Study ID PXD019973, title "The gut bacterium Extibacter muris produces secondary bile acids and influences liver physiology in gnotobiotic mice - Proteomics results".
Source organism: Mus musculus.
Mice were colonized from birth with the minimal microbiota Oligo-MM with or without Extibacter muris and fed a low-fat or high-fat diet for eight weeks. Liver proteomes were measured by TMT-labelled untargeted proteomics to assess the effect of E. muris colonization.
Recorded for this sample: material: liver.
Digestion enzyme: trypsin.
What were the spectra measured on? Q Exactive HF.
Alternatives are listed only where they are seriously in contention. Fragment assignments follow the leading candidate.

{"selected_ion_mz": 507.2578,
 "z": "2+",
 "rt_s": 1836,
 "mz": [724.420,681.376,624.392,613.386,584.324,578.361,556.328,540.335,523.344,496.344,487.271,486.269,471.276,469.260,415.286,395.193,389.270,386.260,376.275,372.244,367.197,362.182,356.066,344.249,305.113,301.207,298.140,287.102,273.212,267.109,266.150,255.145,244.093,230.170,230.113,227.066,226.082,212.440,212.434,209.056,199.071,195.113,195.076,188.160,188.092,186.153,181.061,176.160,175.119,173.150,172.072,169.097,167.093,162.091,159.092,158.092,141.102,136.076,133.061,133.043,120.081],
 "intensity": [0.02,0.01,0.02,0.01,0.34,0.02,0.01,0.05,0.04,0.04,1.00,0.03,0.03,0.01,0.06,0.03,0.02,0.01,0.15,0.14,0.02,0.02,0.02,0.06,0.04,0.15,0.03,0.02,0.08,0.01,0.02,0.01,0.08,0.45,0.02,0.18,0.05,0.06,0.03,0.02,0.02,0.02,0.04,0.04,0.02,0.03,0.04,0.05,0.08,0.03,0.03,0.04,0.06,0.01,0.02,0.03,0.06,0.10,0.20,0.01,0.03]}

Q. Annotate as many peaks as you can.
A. y1 133.061, int(PA-CO) 141.102, int(PA) 169.097, int(PP) 195.113, intact tag 230.170, y2-H2O 244.093, int(PPA) 266.150, a1 273.212, int(PAE) 298.140, b1 301.207, a2 344.249, b2 372.244, int(PPAE) 395.193, b3-H2O 469.260, b3 487.271, a4 556.328, b4 584.324, b5 681.376

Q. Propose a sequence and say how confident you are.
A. (tmt)-AADPPAEN - near certain, 98%

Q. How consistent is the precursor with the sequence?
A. The computed m/z is 507.2587; the error is therefore -1.8 ppm.

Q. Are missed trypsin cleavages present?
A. Zero.